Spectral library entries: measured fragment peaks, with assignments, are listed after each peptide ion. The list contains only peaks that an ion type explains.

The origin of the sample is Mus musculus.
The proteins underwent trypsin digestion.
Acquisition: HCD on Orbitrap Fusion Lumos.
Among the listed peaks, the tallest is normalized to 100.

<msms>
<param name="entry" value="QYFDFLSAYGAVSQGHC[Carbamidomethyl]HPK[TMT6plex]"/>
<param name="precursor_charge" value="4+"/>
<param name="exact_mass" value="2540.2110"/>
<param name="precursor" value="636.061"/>
<mz>1179.59 964.50 785.89 785.39 770.42 703.86 701.29 683.28 640.33 639.83 610.39 590.80 590.30 538.77 538.27 537.20 536.21 482.75 473.33 422.17 410.18 376.28 298.10 292.13 264.13 263.10 235.11 230.17 221.09 136.08 120.08</mz>
<ab>6 9 10 6 16 16 6 10 14 11 17 23 17 5 5 6 14 9 100 5 5 17 6 11 10 17 9 10 9 58 35</ab>
<annotation>"y8" "y6" "y12^2 M+1" "y12^2" "y4" "y11^2" "b5" "b5-H2O" "y9^2 M+1" "y9^2" "y3" "y8^2 M+1" "y8^2" "y7-NH3^2 M+1" "y7-NH3^2" "b4-NH3" "b4-H2O" "y6^2" "y2" "b3-NH3" "int SQGH" "y1" "int HC[Carbamidomethyl]" "b2" "a2" "int FD" "int AY" "intact tag" "int YG" "imm. Y" "imm. F"</annotation>
</msms>
Chance of being right: 0.99

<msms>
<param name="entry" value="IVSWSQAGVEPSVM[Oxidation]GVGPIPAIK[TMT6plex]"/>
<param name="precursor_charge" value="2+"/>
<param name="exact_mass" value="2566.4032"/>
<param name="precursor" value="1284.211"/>
<mz>1511.89 1510.89 1447.89 1446.89 1163.74 1080.70 1023.68 924.61 867.59 657.45 587.29 560.40 489.36 431.20 376.28 361.15 311.17 304.13 300.19 287.14 282.18 274.12 246.12 230.17 216.10 213.16 185.16 159.09</mz>
<ab>3 2 9 9 6 8 3 28 10 100 3 3 14 3 27 2 3 3 4 4 3 8 5 8 5 4 3 8</ab>
<annotation>"y13 M+1" "y13" "y13-CH4SO M+1" "y13-CH4SO" "y10-CH4SO" "y9" "y8" "y7" "y6" "y4" "int PSVM[Oxidation]GV" "y3" "y2" "int PSVM[Oxidation]" "y1" "int SWS" "int GVGP" "int VM[Oxidation]G" "b3" "int SQA" "b3-H2O" "int SW" "int SW-CO" "intact tag" "int SQ" "b2" "a2" "imm. W"</annotation>
</msms>
Chance of being right: 0.98

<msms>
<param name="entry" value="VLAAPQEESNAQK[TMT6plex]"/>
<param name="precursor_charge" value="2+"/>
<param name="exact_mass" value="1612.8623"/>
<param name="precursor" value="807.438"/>
<mz>1401.72 1330.68 1259.64 1242.62 1241.63 1162.59 1145.56 1034.53 1017.50 1016.52 905.49 887.48 776.45 759.42 689.41 672.39 630.33 621.81 575.37 572.79 504.33 487.31 484.20 376.28 355.16 284.20 256.17 230.17 226.12 213.16 198.12 185.16 185.13</mz>
<ab>8 8 100 14 8 20 20 72 5 16 52 10 66 7 31 5 19 8 41 9 44 7 16 48 27 65 5 28 41 78 11 34 6</ab>
<annotation>"y11" "y10" "y9" "y9-NH3" "y9-H2O" "y8" "y8-NH3" "y7" "y7-NH3" "y7-H2O" "y6" "y6-H2O" "y5" "y5-NH3" "y4" "y4-NH3" "y9^2" "y9-NH3^2" "y3" "y8-H2O^2" "y2" "y2-NH3" "int PQEE" "y1" "int PQE" "b3" "int LAA" "intact tag" "int PQ" "b2" "int PQ-CO" "a2" "int LA"</annotation>
</msms>
Chance of being right: 0.99

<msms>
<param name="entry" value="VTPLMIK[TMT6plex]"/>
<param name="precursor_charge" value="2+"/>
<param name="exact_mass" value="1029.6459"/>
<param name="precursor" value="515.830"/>
<mz>830.54 733.48 620.40 602.39 489.36 415.77 376.28 342.18 312.19 280.17 245.13 230.17 217.14 211.14 201.12 199.11 183.15 183.11 173.13 171.11</mz>
<ab>17 40 100 1 58 3 50 9 3 3 2 10 5 33 4 1 46 1 8 1</ab>
<annotation>"y5" "y4" "y3" "y3-H2O" "y2" "y5^2" "y1" "int PLM" "int TPL" "b3-H2O" "int LM" "intact tag" "int LM-CO" "int PL" "b2" "int TP" "int PL-CO" "b2-H2O" "a2" "int TP-CO"</annotation>
</msms>
Chance of being right: 0.95

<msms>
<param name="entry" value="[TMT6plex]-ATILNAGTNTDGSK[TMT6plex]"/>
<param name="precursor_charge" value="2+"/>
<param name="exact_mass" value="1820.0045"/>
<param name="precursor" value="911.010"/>
<mz>1520.81 1419.76 1306.68 1301.69 1193.60 1085.61 1079.55 1008.52 951.49 902.00 870.52 850.45 813.50 742.47 736.40 714.47 635.36 628.42 520.33 515.34 497.33 487.34 463.31 402.25 376.28 374.26 301.21 273.21 230.17</mz>
<ab>13 8 40 25 40 7 30 43 15 18 11 14 21 46 20 8 19 38 100 69 9 26 14 71 31 17 30 20 86</ab>
<annotation>"y13" "y12" "y11" "b11" "y10" "b9" "y9" "y8" "y7" "precursor-H2O^2" "b7" "y6" "b6" "b5" "y5" "a5" "y4" "b4" "y3" "b3" "b3-H2O" "a3" "y2" "b2" "y1" "a2" "b1" "a1" "intact tag"</annotation>
</msms>
Chance of being right: 0.99

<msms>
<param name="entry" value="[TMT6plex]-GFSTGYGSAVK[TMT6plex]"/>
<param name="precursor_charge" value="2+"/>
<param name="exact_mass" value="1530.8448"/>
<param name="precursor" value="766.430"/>
<mz>1156.58 1057.51 986.48 910.52 899.45 842.43 814.43 690.43 679.36 633.41 622.34 604.33 521.29 475.34 376.28 287.19 230.17 136.08</mz>
<ab>14 30 22 21 14 17 12 15 12 16 12 16 16 11 55 21 100 20</ab>
<annotation>"b10" "b9" "b8" "y7" "b7" "b6" "a6" "y5" "b5" "y4" "b4" "b4-H2O" "b3" "y2" "y1" "b1" "intact tag" "imm. Y"</annotation>
</msms>
Chance of being right: 0.99